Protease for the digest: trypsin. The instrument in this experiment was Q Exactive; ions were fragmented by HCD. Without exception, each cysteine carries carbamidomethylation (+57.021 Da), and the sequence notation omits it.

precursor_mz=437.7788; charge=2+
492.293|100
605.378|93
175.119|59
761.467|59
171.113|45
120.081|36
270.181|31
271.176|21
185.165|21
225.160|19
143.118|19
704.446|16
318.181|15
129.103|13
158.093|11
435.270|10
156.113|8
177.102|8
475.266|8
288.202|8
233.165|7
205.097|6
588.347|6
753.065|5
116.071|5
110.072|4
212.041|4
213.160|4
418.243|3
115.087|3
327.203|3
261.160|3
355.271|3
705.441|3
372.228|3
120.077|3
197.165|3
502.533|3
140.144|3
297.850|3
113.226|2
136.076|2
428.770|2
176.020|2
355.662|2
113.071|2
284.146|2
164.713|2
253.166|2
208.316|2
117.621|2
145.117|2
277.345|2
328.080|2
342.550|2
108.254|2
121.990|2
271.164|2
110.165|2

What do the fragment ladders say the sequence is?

The precursor m/z of 437.7788 at charge 2+ translates to a neutral mass of 873.543 Da.

y ions read from the C-terminal end; the starting point is water plus a proton (19.018):
y1 175.119: +156.101 = R
y2 288.202: +113.083 = L/I
y3 435.270: +147.068 = F
y4 492.293: +57.023 = G
y5 605.378: +113.085 = L/I
y6 704.446: +99.068 = V
y7 761.467: +57.021 = G
How far from the last y ion to MH+? 113.08 = L/I

Take a proton (1.007) as the start and read the b series from the N-terminus:
b2 171.113: +170.106 = a gap, perhaps A + V, or G + L/I
b3 270.181: +99.068 = V

We match the spectrum to LGVLGFLR, calculated mass 873.544 Da. The ladders do not distinguish L from I.

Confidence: very strong
Fragment annotation:
120.08 imm(F)
143.12 a2
158.09 y1-17
171.11 b2
175.12 y1
177.10 int. GF-28
185.17 int. VL-28
205.10 int. GF
213.16 int. VL
233.17 int. FL-28
261.16 int. FL
270.18 b3
271.18 y2-17
288.20 y2
318.18 int. LGF
327.20 int. GVLG
418.24 y3-17
428.77 p-18^2
435.27 y3
475.27 y4-17
492.29 y4
588.35 y5-17
605.38 y5
704.45 y6
761.47 y7